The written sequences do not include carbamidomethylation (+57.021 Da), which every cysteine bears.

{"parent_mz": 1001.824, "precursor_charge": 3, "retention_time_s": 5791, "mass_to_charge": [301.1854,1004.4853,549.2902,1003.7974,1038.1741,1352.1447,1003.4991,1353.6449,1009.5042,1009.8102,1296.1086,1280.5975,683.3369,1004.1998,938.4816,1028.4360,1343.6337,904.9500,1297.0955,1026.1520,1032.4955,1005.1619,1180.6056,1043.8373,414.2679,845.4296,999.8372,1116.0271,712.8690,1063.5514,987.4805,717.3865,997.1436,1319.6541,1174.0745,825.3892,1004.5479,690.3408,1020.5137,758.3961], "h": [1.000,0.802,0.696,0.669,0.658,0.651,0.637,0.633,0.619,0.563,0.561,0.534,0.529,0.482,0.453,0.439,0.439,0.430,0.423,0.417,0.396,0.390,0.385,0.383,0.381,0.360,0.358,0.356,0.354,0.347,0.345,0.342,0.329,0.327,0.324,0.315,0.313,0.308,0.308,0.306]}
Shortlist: {"GGHIDLTMLGAMQVSQYGDLANWMIPGK": "60%"}
Observed mass: 3002.450 Da
Fragment matches: y(3) (301.1854) | y(4) (414.2679) | b(14)²⁺ (712.8690) | b(8) (825.3892) | y(7) (845.4296) | b(9) (938.4816) | b(25)-NH3²⁺ (1343.6337) | b(25)²⁺ (1352.1447)

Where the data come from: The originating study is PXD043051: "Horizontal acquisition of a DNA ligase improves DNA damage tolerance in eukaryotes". The material is from Adineta vaga. Experimental condition: material: whole animal soluble protein extract. Protein cleavage by trypsin. Data acquired on timsTOF Pro.